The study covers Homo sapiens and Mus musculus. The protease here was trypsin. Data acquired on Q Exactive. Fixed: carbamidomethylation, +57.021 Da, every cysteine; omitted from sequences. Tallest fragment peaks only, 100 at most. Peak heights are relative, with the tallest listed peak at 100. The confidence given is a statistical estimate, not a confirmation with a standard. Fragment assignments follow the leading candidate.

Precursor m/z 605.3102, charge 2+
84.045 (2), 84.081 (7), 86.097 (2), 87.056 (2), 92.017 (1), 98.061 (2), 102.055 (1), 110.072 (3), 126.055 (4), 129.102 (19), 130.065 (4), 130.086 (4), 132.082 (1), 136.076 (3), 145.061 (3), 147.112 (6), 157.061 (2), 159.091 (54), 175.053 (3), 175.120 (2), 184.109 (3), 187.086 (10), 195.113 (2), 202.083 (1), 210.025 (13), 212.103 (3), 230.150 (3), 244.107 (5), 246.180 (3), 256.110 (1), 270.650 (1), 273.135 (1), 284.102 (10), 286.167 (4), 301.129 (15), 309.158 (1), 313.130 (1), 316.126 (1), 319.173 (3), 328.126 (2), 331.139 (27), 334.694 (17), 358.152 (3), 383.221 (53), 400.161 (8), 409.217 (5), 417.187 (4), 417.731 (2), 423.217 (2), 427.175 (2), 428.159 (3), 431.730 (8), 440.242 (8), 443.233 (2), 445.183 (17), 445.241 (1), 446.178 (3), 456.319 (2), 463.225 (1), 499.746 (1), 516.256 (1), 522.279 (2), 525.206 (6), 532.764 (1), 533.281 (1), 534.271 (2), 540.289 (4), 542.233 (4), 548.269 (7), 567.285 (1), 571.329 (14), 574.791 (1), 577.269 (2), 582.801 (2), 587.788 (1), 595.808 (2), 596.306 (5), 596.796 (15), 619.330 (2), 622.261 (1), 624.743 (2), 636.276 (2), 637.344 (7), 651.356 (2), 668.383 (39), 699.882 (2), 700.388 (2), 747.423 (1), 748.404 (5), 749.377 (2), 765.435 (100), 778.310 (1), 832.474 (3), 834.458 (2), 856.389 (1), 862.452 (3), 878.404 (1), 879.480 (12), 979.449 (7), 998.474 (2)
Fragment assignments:
- 147.112: y1
- 571.329: y5
- 286.167: y5++
- 668.383: y6
- 334.694: y6++
- 765.435: y7
- 383.221: y7++
- 879.480: y8
- 440.242: y8++
- 533.281: y9++
- 145.061: b2
- 331.139: b3
- 445.183: b4
- 542.233: b5
- 129.102: y1-H2O
- 130.086: y1-NH3
- 651.356: y6-NH3
- 748.404: y7-NH3
- 862.452: y8-NH3
- 431.730: y8-NH3++
- 313.130: b3-H2O
- 427.175: b4-H2O
- 428.159: b4-NH3
- 525.206: b5-NH3
- 622.261: b6-NH3
- 417.187: a4
- 596.306: prec-H2O++
- 596.796: prec-NH3++
- 184.109: int(NP-CO)
- 195.113: int(PP)
- 212.103: int(NP)
- 244.107: int(GW)
- 273.135: int(WN-CO)
- 301.129: int(WN)
- 358.152: int(GWN)
- 522.279: int(PPGNR)
- 619.330: int(PPPGNR)
- 84.081: immonium K-NH3
- 87.056: immonium N
- 159.091: immonium W
Call: SGWNPPPGNRK 99%
Mods: none
Theoretical neutral mass: 1208.6051 Da
Bonds covered: 6 of 10
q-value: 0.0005
Termini: one end was not made by the enzyme